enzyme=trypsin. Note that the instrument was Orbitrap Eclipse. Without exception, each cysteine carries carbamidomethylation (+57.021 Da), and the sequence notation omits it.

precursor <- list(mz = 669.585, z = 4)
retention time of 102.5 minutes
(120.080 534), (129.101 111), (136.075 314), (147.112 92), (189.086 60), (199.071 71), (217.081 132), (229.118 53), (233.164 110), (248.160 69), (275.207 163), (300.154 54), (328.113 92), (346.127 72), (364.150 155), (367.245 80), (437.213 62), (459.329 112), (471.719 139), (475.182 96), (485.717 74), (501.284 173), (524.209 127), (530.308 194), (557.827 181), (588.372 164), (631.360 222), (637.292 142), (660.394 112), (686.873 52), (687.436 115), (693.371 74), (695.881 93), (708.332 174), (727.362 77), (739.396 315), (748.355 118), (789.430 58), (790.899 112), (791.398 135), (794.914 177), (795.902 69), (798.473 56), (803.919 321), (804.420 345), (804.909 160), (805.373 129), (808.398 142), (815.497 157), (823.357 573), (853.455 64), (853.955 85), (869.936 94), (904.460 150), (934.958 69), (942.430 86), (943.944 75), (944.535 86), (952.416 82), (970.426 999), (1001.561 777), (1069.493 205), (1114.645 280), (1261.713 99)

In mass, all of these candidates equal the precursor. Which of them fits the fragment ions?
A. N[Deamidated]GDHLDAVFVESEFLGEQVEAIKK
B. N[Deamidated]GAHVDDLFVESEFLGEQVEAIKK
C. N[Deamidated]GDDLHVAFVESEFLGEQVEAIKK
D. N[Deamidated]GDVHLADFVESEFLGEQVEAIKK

It is D, N[Deamidated]GDVHLADFVESEFLGEQVEAIKK. Matched b and y ions: 21 for A, 21 for B, 21 for C and 24 for D.

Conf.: 0.95
Fragment assignments: 147.112: y1; 275.207: y2; 459.329: y4; 588.372: y5; 687.436: y6; 815.497: y7; 944.535: y8; 1001.561: y9; 501.284: y9²⁺; 1114.645: y10; 557.827: y10²⁺; 1261.713: y11; 631.360: y11²⁺; 695.881: y12²⁺; 739.396: y13²⁺; 803.919: y14²⁺; 853.455: y15²⁺; 524.209: b5; 637.292: b6; 708.332: b7; 823.357: b8; 970.426: b9; 485.717: b9²⁺; 1069.493: b10; 129.101: y1-H2O; 798.473: y7-NH3; 686.873: y12-H2O²⁺; 794.914: y14-H2O²⁺; 952.416: b9-H2O; 942.430: a9; 189.086: int(ES-CO); 199.071: int(ES-H2O); 217.081: int(ES); 229.118: int(VE); 300.154: int(LAD); 328.113: int(ESE-H2O); 346.127: int(ESE); 364.150: int(SEF); 437.213: int(HLAD); 120.080: Imm-F; 804.420: y14²⁺ iso1; 853.955: y15²⁺ iso1